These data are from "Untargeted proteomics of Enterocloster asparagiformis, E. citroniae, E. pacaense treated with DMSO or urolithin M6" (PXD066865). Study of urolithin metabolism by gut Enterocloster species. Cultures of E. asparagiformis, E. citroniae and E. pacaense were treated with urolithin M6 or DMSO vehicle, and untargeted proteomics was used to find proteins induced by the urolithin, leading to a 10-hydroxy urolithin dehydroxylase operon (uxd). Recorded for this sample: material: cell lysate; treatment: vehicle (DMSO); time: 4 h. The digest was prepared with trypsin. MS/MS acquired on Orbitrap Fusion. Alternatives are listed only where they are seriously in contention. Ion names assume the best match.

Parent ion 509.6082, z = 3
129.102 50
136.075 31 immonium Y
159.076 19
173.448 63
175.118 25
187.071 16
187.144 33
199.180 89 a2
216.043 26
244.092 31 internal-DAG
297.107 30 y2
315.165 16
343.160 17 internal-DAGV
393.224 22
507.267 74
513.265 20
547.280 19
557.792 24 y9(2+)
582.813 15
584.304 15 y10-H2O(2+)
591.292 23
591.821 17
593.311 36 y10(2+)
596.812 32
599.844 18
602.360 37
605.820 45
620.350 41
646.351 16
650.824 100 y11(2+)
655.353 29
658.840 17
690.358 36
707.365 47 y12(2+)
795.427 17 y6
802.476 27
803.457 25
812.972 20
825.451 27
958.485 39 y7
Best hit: LIDAGVYKEKLYD - very strong, 99%
Intensity explained: 37%
Bonds covered: 7 of 12
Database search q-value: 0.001
Protein match: Nucleotidyltransferase (ABID13_001923, A0AA41K4Y9)
Observed mass: 1525.803 Da